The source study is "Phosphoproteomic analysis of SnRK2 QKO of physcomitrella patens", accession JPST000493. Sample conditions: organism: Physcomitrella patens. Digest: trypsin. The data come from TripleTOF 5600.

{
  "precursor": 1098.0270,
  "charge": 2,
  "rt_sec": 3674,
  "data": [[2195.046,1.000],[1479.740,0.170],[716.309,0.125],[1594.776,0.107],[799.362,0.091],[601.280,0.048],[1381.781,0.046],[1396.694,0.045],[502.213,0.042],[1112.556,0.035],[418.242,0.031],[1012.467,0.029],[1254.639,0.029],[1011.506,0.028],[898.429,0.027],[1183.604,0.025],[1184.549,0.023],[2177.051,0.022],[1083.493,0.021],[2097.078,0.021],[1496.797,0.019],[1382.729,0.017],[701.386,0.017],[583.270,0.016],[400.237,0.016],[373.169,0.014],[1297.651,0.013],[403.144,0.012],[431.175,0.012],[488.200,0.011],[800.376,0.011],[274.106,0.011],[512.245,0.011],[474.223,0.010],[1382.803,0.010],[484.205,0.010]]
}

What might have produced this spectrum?
VESDAVDPQAATLVSAES(ph)VVK
Confidence: good, 95%

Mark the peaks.
y4 512.245 | y7 799.362 | y8 898.429 | y9 1011.506 | y10 1112.556 | y11 1183.604 | y12 1254.639 | y14 1479.740 | y15 1594.776 | b4 431.175 | b5 502.213 | b6 601.280 | b7 716.309 | b10 1012.467 | b11 1083.493 | b12 1184.549 | b13 1297.651 | b14 1396.694 | y7-98 701.386 | y14-98 1381.781 | y15-98 1496.797 | b5-18 484.205 | b6-18 583.270 | a5 474.223 | prec 2195.046 | internal-SDA 274.106 | internal-SDAV 373.169 | internal-ESDA 403.144

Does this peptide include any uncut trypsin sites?
The peptide contains none.

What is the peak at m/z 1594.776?
The peak at m/z 1594.776 is the ion y15, which here means the last 15 residues (DPQAATLVSAESVVK), charge 1+.

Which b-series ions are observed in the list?
b4, b5, b6, b7, b10, b11, b12, b13 and b14.